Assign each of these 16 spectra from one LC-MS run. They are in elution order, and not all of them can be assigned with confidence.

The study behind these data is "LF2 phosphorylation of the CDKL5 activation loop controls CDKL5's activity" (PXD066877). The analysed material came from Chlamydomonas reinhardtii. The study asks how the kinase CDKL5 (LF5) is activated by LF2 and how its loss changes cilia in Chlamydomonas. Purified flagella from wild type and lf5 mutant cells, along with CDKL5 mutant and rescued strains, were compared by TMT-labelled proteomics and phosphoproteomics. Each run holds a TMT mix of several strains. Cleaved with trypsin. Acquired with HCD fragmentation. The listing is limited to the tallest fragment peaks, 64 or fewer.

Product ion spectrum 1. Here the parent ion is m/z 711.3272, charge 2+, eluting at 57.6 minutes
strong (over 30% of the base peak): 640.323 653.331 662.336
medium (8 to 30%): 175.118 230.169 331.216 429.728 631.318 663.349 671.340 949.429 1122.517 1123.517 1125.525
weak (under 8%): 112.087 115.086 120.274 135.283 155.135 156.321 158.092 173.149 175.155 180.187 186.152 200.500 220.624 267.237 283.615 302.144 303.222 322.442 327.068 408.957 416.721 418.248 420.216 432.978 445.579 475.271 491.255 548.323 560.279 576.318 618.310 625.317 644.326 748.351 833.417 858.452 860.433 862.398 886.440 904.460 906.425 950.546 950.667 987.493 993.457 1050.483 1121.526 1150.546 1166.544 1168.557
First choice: [+229.1629]-TSGTSTS[+79.9663]ATGSR [0.95]
Elemental formula: C49[13C]4H94N16[15N]O26P
Precursor mass error: +0.0 ppm
Residues the ladder does not order: T6-S7, T9-S11
Explained peaks: 175.118 [y1] | 420.216 [y4] | 491.255 [y5] | 331.216 [b1] | 418.248 [b2] | 475.271 [b3] | 576.318 [b4] | 663.349 [b5] | 158.092 [y1-NH3] | 302.144 [y3-NH3] | 560.279 [y6-H3PO4] | 748.351 [y8-H3PO4] | 906.425 [y10-H3PO4] | 993.457 [y11-H3PO4] | 833.417 [b7-H3PO4] | 904.460 [b8-H3PO4] | 303.222 [a1] | 548.323 [a4] | 662.336 [precursor-H3PO4^2+] | 112.087 [R-NH3 immonium] | 230.169 [tag ion]

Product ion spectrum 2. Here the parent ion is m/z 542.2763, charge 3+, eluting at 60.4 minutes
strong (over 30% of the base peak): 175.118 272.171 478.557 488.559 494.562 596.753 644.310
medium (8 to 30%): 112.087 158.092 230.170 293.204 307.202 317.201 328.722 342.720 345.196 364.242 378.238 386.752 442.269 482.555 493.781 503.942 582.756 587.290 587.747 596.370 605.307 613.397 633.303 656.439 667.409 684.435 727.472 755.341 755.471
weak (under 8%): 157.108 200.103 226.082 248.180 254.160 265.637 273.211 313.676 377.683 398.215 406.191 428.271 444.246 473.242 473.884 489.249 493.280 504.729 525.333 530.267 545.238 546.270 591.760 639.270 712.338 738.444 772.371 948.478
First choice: [+229.1629]-RGVAAAQGGGGS[+79.9663]TAR [0.70]; [+229.1629]-RGVAAAQGGGGST[+79.9663]AR [0.30]
Too few site-determining ions to place the modification firmly.
Explained peaks, taking the likeliest candidate: 175.118 [y1] | 591.760 [y13^2+] | 613.397 [b4] | 307.202 [b4^2+] | 684.435 [b5] | 342.720 [b5^2+] | 755.471 [b6] | 378.238 [b6^2+] | 442.269 [b7^2+] | 157.108 [y1-H2O] | 158.092 [y1-NH3] | 473.242 [y5-H3PO4] | 530.267 [y6-H3PO4] | 265.637 [y6-H3PO4^2+] | 587.290 [y7-H3PO4] | 644.310 [y8-H3PO4] | 772.371 [y9-H3PO4] | 582.756 [y13-H2O^2+] | 525.333 [b3-NH3] | 596.370 [b4-NH3] | 667.409 [b5-NH3] | 738.444 [b6-NH3] | 656.439 [a5] | 727.472 [a6] | 112.087 [R-NH3 immonium] | 230.170 [tag ion]

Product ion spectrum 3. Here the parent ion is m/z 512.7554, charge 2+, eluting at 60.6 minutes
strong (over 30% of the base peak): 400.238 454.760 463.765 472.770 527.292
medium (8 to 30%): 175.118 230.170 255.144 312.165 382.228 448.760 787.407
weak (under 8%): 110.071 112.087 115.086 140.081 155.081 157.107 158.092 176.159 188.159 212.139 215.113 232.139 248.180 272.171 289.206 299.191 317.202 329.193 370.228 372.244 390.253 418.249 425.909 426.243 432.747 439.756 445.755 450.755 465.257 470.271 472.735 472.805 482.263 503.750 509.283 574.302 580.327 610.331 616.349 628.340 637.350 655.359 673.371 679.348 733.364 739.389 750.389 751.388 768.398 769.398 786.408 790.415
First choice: [+229.1629]-ST[+79.9663]PTGPR [0.95]
Elemental formula: C37[13C]4H71N11[15N]O16P
Precursor mass error: +0.9 ppm
Residues the ladder does not order: P3-T4
Explained peaks: 175.118 [y1] | 272.171 [y2] | 329.193 [y3] | 527.292 [y5] | 317.202 [b1] | 157.107 [y1-H2O] | 158.092 [y1-NH3] | 255.144 [y2-NH3] | 312.165 [y3-NH3] | 509.283 [y5-H2O] | 610.331 [y6-H3PO4] | 400.238 [b2-H3PO4] | 655.359 [b5-H3PO4] | 289.206 [a1] | 463.765 [precursor-H3PO4^2+] | 503.750 [precursor-H2O^2+] | 112.087 [R-NH3 immonium] | 230.170 [tag ion]

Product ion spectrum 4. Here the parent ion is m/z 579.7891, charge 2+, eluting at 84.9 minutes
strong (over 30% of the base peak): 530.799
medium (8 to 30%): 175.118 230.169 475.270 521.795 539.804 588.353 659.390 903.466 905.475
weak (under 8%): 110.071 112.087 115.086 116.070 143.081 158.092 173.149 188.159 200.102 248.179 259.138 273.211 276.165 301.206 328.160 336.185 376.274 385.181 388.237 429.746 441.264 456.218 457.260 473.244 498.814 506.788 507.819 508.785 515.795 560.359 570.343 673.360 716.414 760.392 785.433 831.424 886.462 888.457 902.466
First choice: [+229.1629]-ASSIAGS[+79.9663]TR [0.99]
Elemental formula: C41[13C]4H81N13[15N]O19P
Precursor mass error: -0.7 ppm
Residues the ladder does not order: none
Explained peaks: 175.118 [y1] | 276.165 [y2] | 301.206 [b1] | 388.237 [b2] | 475.270 [b3] | 588.353 [b4] | 659.390 [b5] | 716.414 [b6] | 158.092 [y1-NH3] | 259.138 [y2-NH3] | 473.244 [y5-H3PO4] | 673.360 [y7-H3PO4] | 760.392 [y8-H3PO4] | 457.260 [b3-H2O] | 570.343 [b4-H2O] | 785.433 [b7-H3PO4] | 273.211 [a1] | 560.359 [a4] | 530.799 [precursor-H3PO4^2+] | 112.087 [R-NH3 immonium] | 230.169 [tag ion]

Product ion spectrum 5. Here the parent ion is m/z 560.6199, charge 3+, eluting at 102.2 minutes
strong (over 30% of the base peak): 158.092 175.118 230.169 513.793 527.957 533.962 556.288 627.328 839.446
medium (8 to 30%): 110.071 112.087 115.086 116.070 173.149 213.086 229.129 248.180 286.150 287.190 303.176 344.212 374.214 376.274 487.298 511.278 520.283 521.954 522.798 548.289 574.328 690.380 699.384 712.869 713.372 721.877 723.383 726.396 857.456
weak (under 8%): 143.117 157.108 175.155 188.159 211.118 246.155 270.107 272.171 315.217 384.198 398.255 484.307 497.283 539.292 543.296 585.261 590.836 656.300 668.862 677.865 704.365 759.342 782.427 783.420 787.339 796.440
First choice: [+229.1629]-GGPDAVGS[+79.9663]RSIAGAR [0.60]; [+229.1629]-GGPDAVGSRS[+79.9663]IAGAR [0.35]
Too few site-determining ions to place the modification firmly.
Explained peaks, taking the likeliest candidate: 175.118 [y1] | 246.155 [y2] | 303.176 [y3] | 374.214 [y4] | 487.298 [y5] | 574.328 [y6] | 287.190 [b1] | 344.212 [b2] | 556.288 [b4] | 627.328 [b5] | 726.396 [b6] | 783.420 [b7] | 157.108 [y1-H2O] | 158.092 [y1-NH3] | 229.129 [y2-NH3] | 286.150 [y3-NH3] | 513.793 [y11-H3PO4^2+] | 548.289 [b10-H3PO4^2+] | 668.862 [b13-H3PO4^2+] | 527.957 [precursor-H3PO4^3+] | 213.086 [internal-PD] | 270.107 [internal-GPD] | 112.087 [R-NH3 immonium] | 230.169 [tag ion]

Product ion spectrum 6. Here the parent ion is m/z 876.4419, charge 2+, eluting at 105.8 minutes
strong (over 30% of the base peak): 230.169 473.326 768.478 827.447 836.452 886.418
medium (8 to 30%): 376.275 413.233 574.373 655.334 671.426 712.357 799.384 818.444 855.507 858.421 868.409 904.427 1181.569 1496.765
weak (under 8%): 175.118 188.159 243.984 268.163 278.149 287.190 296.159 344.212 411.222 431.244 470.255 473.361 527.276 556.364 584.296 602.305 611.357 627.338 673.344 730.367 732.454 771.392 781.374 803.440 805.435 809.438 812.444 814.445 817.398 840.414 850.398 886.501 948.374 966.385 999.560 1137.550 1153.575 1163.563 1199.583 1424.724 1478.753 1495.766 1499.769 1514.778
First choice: [+229.1629]-GGSGGGAGSS[+79.9663]PPTPK[+229.1629] [0.35]; [+229.1629]-GGSGGGAGS[+79.9663]SPPTPK[+229.1629] [0.30]; [+229.1629]-GGS[+79.9663]GGGAGSSPPTPK[+229.1629] [0.30]
Too few site-determining ions to place the modification firmly.
Explained peaks, taking the likeliest candidate: 376.275 [y1] | 473.326 [y2] | 574.373 [y3] | 671.426 [y4] | 768.478 [y5] | 287.190 [b1] | 344.212 [b2] | 431.244 [b3] | 602.305 [b6] | 673.344 [b7] | 730.367 [b8] | 817.398 [b9] | 556.364 [y3-H2O] | 413.233 [b3-H2O] | 470.255 [b4-H2O] | 527.276 [b5-H2O] | 584.296 [b6-H2O] | 655.334 [b7-H2O] | 712.357 [b8-H2O] | 799.384 [b9-H2O] | 886.418 [b10-H3PO4] | 966.385 [b10-H2O] | 1181.569 [b13-H3PO4] | 827.447 [precursor-H3PO4^2+] | 278.149 [internal-PPT-H2O] | 296.159 [internal-PPT] | 230.169 [tag ion]

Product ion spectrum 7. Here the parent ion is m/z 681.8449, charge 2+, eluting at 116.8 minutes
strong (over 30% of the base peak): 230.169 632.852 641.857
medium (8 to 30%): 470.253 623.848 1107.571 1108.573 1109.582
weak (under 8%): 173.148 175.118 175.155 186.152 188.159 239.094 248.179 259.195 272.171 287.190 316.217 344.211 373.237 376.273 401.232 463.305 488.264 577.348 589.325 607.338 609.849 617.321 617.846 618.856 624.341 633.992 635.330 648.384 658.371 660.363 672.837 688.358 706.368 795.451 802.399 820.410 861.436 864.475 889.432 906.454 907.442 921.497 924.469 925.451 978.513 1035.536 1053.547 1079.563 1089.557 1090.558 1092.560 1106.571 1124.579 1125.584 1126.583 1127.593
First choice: [+229.1629]-GGGS[+79.9663]FANSK[+229.1629] [0.99]
Elemental formula: C50[13C]8H94N13[15N]2O20P
Precursor mass error: +0.5 ppm
Residues the ladder does not order: none
Explained peaks: 376.273 [y1] | 463.305 [y2] | 577.348 [y3] | 648.384 [y4] | 795.451 [y5] | 287.190 [b1] | 344.211 [b2] | 401.232 [b3] | 864.475 [y6-H3PO4] | 921.497 [y7-H3PO4] | 978.513 [y8-H3PO4] | 470.253 [b4-H3PO4] | 617.321 [b5-H3PO4] | 688.358 [b6-H3PO4] | 802.399 [b7-H3PO4] | 889.432 [b8-H3PO4] | 259.195 [a1] | 316.217 [a2] | 373.237 [a3] | 632.852 [precursor-H3PO4^2+] | 672.837 [precursor-H2O^2+] | 230.169 [tag ion]

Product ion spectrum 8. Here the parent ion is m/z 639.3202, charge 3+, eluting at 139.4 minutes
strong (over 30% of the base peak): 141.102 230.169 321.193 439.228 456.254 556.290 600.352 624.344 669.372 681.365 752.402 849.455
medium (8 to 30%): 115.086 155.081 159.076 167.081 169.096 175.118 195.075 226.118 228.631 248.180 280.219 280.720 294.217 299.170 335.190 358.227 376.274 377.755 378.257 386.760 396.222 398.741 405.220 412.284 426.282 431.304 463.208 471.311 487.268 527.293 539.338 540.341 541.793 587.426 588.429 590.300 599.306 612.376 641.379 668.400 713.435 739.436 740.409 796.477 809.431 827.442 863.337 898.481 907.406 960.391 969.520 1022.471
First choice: [+229.1629]-QES[+79.9663]LASAAPAGPAPPSR [0.99]
Elemental formula: C76[13C]4H132N22[15N]O29P
Precursor mass error: -0.8 ppm
Residues the ladder does not order: S3-A8, P14-S16
Explained peaks: 175.118 [y1] | 456.254 [y4] | 228.631 [y4^2+] | 527.293 [y5] | 624.344 [y6] | 681.365 [y7] | 752.402 [y8] | 849.455 [y9] | 358.227 [b1] | 487.268 [b2] | 439.228 [y4-NH3] | 556.290 [b3-H3PO4] | 669.372 [b4-H3PO4] | 740.409 [b5-H3PO4] | 827.442 [b6-H3PO4] | 907.406 [b6-H2O] | 898.481 [b7-H3PO4] | 969.520 [b8-H3PO4] | 226.118 [internal-PAG] | 230.169 [tag ion]

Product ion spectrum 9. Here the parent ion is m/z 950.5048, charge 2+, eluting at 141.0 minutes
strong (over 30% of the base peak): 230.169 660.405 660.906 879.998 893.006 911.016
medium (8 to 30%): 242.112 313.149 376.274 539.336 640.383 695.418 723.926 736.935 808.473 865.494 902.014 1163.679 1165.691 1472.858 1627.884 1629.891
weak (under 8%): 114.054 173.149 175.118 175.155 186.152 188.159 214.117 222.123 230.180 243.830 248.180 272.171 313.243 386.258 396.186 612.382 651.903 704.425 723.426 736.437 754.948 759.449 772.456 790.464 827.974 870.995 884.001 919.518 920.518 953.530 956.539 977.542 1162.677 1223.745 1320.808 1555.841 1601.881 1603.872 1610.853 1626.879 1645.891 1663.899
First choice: [+42.0106]-AQATS[+79.9663]PK[+229.1629]GPATYK[+229.1629] [0.70]; [+42.0106]-AQAT[+79.9663]SPK[+229.1629]GPATYK[+229.1629] [0.25]
Too few site-determining ions to place the modification firmly.
Explained peaks, taking the likeliest candidate: 376.274 [y1] | 539.336 [y2] | 640.383 [y3] | 808.473 [y5] | 865.494 [y6] | 660.405 [y8^2+] | 114.054 [b1] | 242.112 [b2] | 313.149 [b3] | 790.464 [y5-H2O] | 396.186 [b4-H2O] | 214.117 [a2] | 230.169 [tag ion]

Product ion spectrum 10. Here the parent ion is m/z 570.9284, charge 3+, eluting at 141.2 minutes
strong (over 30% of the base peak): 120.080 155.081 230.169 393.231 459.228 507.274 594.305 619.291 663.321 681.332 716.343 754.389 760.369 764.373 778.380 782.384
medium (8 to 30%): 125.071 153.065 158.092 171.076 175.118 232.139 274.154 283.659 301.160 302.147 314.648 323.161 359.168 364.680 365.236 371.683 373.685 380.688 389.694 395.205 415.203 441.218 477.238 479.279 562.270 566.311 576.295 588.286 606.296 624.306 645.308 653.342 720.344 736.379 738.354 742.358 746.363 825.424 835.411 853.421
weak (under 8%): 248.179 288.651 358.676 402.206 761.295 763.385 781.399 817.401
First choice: [+229.1629]-YNSSTAPGFGTS[+79.9663]GR [0.85]; [+229.1629]-YNSSTAPGFGT[+79.9663]SGR [0.10]
Too few site-determining ions to place the modification firmly.
Elemental formula: C67[13C]4H109N19[15N]O27P
Precursor mass error: +1.2 ppm
Residues the ladder does not order: G8-S12
Explained peaks, taking the likeliest candidate: 175.118 [y1] | 232.139 [y2] | 761.295 [y7] | 393.231 [b1] | 507.274 [b2] | 594.305 [b3] | 681.332 [b4] | 782.384 [b5] | 853.421 [b6] | 158.092 [y1-NH3] | 301.160 [y3-H3PO4] | 402.206 [y4-H3PO4] | 459.228 [y5-H3PO4] | 606.296 [y6-H3PO4] | 760.369 [y8-H3PO4] | 380.688 [y8-H3PO4^2+] | 576.295 [b3-H2O] | 663.321 [b4-H2O] | 764.373 [b5-H2O] | 835.411 [b6-H2O] | 365.236 [a1] | 479.279 [a2] | 566.311 [a3] | 653.342 [a4] | 754.389 [a5] | 825.424 [a6] | 155.081 [internal-PG] | 302.147 [internal-PGF] | 359.168 [internal-PGFG] | 120.080 [F immonium] | 230.169 [tag ion]

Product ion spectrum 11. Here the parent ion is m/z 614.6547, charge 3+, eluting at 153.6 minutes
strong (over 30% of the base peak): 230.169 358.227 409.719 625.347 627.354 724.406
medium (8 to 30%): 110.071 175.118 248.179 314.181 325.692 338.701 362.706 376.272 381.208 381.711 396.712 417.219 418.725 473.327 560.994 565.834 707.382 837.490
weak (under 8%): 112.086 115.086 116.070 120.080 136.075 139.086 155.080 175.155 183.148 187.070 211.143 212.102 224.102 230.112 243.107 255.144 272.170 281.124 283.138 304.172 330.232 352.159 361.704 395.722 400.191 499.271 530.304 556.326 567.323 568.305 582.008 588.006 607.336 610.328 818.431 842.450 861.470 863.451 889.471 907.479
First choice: [+229.1629]-QPTS[+79.9663]PGGALPPINQR [0.98]
Elemental formula: C74[13C]4H130N22[15N]O26P
Precursor mass error: +1.3 ppm
Residues the ladder does not order: P2-T3, S4-A8, N13-Q14
Explained peaks: 175.118 [y1] | 417.219 [y3] | 530.304 [y4] | 627.354 [y5] | 314.181 [y5^2+] | 724.406 [y6] | 362.706 [y6^2+] | 837.490 [y7] | 358.227 [b1] | 556.326 [b3] | 400.191 [y3-NH3] | 610.328 [y5-NH3] | 707.382 [y6-NH3] | 625.347 [b4-H3PO4] | 907.479 [b8-H3PO4] | 330.232 [a1] | 155.080 [internal-PG] | 183.148 [internal-LP-CO] | 211.143 [internal-LP] | 212.102 [internal-PGG] | 243.107 [internal-NQ] | 283.138 [internal-PGGA] | 112.086 [R-NH3 immonium] | 230.169 [tag ion]

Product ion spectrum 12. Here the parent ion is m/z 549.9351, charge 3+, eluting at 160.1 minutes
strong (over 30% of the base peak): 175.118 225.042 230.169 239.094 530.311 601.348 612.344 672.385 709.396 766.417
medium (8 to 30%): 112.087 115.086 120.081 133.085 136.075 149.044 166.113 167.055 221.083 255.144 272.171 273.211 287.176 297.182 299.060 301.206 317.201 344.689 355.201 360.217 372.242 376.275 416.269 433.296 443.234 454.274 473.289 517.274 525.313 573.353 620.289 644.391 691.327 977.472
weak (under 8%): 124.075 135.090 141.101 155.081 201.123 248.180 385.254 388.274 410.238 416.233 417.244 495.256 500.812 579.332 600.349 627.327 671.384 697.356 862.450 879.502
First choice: [+229.1629]-SVYS[+79.9663]VDDLERR [0.99]
Elemental formula: C64[13C]4H112N18[15N]O26P
Precursor mass error: -2.0 ppm
Residues the ladder does not order: S4-D6, L8-E9
Explained peaks: 175.118 [y1] | 166.113 [y2^2+] | 287.176 [y4^2+] | 344.689 [y5^2+] | 317.201 [b1] | 416.269 [b2] | 579.332 [b3] | 443.234 [y3-NH3] | 862.450 [b6-H3PO4] | 977.472 [b7-H3PO4] | 388.274 [a2] | 517.274 [precursor-H3PO4^3+] | 112.087 [R-NH3 immonium] | 136.075 [Y immonium] | 230.169 [tag ion]

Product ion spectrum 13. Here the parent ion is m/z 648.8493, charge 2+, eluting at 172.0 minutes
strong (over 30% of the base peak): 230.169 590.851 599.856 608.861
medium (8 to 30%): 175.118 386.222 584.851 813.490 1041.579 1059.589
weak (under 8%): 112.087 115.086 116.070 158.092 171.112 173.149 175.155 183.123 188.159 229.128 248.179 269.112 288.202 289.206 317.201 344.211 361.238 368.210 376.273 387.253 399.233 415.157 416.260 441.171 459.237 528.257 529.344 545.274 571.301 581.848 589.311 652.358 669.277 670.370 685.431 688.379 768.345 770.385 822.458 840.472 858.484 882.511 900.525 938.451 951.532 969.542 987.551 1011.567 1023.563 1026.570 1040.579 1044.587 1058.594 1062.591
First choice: [+229.1629]-SS[+79.9663]GAGVLGLAR [0.95]
Elemental formula: C49[13C]4H95N15[15N]O19P
Precursor mass error: +3.0 ppm
Residues the ladder does not order: G3-A4, L9-A10
Explained peaks: 175.118 [y1] | 416.260 [y4] | 529.344 [y5] | 685.431 [y7] | 813.490 [y9] | 317.201 [b1] | 669.277 [b5] | 768.345 [b6] | 938.451 [b8] | 158.092 [y1-NH3] | 229.128 [y2-NH3] | 399.233 [y4-NH3] | 882.511 [y10-H3PO4] | 386.222 [b2-H3PO4] | 571.301 [b5-H3PO4] | 670.370 [b6-H3PO4] | 840.472 [b8-H3PO4] | 289.206 [a1] | 599.856 [precursor-H3PO4^2+] | 112.087 [R-NH3 immonium] | 230.169 [tag ion]

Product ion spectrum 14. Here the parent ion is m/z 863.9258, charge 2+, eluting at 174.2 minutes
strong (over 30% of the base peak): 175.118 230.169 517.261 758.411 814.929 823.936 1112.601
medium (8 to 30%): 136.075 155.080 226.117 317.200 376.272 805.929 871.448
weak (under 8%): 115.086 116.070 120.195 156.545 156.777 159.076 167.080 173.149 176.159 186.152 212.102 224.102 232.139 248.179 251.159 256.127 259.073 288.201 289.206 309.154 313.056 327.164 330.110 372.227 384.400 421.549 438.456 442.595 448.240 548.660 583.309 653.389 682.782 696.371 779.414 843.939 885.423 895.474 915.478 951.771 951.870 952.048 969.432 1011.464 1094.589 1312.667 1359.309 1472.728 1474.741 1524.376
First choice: [+229.1629]-SMS[+79.9663]PSAVPSAASLGR [0.90]
Elemental formula: C66[13C]4H121N19[15N]O26PS
Precursor mass error: +2.7 ppm
Residues the ladder does not order: P4-V7, P8-L13
Explained peaks: 175.118 [y1] | 232.139 [y2] | 758.411 [y8] | 1112.601 [y12] | 317.200 [b1] | 448.240 [b2] | 969.432 [b7] | 1094.589 [y12-H2O] | 1312.667 [y14-H3PO4] | 517.261 [b3-H3PO4] | 871.448 [b7-H3PO4] | 289.206 [a1] | 814.929 [precursor-H3PO4^2+] | 159.076 [internal-SA] | 256.127 [internal-PSA] | 327.164 [internal-PSAA] | 230.169 [tag ion]

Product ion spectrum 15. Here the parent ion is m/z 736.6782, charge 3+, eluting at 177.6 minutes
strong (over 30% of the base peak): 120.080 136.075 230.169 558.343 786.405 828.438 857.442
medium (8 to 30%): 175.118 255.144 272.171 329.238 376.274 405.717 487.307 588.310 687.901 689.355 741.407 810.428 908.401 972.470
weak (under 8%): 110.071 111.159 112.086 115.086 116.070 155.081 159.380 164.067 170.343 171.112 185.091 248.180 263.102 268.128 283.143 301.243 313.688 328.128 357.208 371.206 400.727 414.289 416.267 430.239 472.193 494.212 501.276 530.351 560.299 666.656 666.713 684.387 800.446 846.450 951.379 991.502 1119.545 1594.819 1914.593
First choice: [+229.1629]-VSAAGS[+79.9663]GSYFDAPTSAGTPR [0.98]
Elemental formula: C89[13C]4H144N24[15N]O35P
Precursor mass error: +1.3 ppm
Residues the ladder does not order: G5-Y9, G17-T18
Explained peaks: 175.118 [y1] | 272.171 [y2] | 430.239 [y4] | 501.276 [y5] | 588.310 [y6] | 689.355 [y7] | 786.405 [y8] | 857.442 [y9] | 972.470 [y10] | 1119.545 [y11] | 329.238 [b1] | 416.267 [b2] | 487.307 [b3] | 558.343 [b4] | 255.144 [y2-NH3] | 684.387 [b6-H3PO4] | 741.407 [b7-H3PO4] | 828.438 [b8-H3PO4] | 908.401 [b8-H2O] | 991.502 [b9-H3PO4] | 301.243 [a1] | 530.351 [a4] | 263.102 [internal-FD] | 112.086 [R-NH3 immonium] | 120.080 [F immonium] | 136.075 [Y immonium] | 230.169 [tag ion]

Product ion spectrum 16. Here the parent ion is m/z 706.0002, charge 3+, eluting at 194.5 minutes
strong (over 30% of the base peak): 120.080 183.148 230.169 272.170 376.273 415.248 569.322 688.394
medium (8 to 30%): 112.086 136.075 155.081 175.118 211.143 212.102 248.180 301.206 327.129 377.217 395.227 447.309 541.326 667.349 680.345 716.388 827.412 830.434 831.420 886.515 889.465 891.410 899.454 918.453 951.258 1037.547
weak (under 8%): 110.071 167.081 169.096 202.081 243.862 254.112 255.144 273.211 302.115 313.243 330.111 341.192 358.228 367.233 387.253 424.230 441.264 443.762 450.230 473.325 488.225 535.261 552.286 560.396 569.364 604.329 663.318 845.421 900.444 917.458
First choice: [+229.1629]-AGGPGFNSPLFQQM[+15.9949]S[+79.9663]PR [0.99]
Elemental formula: C87[13C]4H140N24[15N]O29PS
Precursor mass error: -1.1 ppm
Residues the ladder does not order: P4-G5, P9-S15
Explained peaks: 175.118 [y1] | 272.170 [y2] | 301.206 [b1] | 358.228 [b2] | 415.248 [b3] | 569.322 [b5] | 716.388 [b6] | 830.434 [b7] | 917.458 [b8] | 255.144 [y2-NH3] | 341.192 [y3-H3PO4] | 488.225 [y4-H3PO4] | 891.410 [y7-H3PO4] | 899.454 [b8-H2O] | 900.444 [b8-NH3] | 273.211 [a1] | 387.253 [a3] | 541.326 [a5] | 688.394 [a6] | 889.465 [a8] | 155.081 [internal-GP] | 183.148 [internal-PL-CO] | 202.081 [internal-NS] | 211.143 [internal-PL] | 212.102 [internal-GGP] | 112.086 [R-NH3 immonium] | 120.080 [F immonium] | 230.169 [tag ion]